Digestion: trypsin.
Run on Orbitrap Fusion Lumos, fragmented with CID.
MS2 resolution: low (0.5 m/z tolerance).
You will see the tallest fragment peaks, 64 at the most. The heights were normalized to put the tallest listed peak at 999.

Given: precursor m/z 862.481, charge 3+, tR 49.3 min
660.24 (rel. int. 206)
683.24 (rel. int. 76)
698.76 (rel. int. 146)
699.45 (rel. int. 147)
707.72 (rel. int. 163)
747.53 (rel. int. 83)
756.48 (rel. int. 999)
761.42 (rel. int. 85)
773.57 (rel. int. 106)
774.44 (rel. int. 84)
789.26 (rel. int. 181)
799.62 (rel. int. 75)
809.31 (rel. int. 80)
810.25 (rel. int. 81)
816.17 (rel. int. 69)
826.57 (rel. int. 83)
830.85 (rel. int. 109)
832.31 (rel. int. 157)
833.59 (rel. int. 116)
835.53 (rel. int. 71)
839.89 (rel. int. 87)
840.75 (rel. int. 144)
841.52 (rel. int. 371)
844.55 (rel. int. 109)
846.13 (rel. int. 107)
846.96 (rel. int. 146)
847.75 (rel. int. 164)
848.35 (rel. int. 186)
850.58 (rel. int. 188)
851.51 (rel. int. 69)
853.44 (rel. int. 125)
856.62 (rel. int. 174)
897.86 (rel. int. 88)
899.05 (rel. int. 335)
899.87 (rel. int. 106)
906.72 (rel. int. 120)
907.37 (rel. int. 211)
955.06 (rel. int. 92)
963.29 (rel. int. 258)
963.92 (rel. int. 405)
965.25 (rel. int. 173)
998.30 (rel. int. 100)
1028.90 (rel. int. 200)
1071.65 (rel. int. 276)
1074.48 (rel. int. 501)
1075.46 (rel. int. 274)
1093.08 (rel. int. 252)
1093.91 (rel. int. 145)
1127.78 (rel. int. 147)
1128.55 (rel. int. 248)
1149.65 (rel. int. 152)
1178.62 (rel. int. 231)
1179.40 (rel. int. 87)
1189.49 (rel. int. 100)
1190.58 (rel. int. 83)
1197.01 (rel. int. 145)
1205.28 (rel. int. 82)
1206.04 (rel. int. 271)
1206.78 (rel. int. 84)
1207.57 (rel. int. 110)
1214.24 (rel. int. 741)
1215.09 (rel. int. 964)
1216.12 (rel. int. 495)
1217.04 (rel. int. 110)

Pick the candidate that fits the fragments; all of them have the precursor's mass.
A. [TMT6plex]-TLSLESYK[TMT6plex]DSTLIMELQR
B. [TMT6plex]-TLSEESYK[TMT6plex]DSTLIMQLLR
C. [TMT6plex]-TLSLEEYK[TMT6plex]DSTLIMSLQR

B.

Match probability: 0.99
Peaks accounted for: b9(2+) = 756.48, y9 = 1074.48, y14(2+) or b13(2+) = 963.92, b11-H2O(2+) = 841.52, y13(2+) = 899.05, y16(2+) = 1071.65, y9+i = 1075.46, b17(2+) = 1206.04, b15(2+) = 1093.08, y5 or b4 = 660.24, b14(2+) = 1028.90, b11(2+) = 850.58, b5 = 789.26, precursor-H2O(3+) = 856.62, b16(2+) = 1149.65, y10 = 1189.49, y10+i = 1190.58, b10(2+) = 799.62